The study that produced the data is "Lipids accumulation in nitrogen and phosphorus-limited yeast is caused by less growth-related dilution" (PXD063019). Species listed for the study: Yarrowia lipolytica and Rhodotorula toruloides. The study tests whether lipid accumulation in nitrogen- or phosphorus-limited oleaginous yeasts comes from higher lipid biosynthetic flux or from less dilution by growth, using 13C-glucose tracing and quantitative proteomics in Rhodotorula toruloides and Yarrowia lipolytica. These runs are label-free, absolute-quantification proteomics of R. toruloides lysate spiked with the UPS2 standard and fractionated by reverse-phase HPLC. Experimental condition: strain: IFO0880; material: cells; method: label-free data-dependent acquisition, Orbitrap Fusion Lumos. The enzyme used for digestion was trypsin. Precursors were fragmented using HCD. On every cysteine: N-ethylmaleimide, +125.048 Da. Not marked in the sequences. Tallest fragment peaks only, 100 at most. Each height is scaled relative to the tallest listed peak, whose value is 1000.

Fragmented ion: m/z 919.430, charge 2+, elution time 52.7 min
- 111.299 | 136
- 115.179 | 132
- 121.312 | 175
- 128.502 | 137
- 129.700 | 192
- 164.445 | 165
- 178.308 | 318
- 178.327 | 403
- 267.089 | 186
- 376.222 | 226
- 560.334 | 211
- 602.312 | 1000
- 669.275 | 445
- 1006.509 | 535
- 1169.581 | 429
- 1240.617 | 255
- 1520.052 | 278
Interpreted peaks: 602.312 [y(6)] | 1006.509 [y(10)] | 1169.581 [y(11) +Y] | 1240.617 [y(12) +A] | 669.275 [b(6)] | 267.089 [b(2)-18]
Candidate: M(ox)HQANAYGFTVPEGATK (confidence 90%)
Share of listed intensity explained: 55%
Observed mass: 1836.845 Da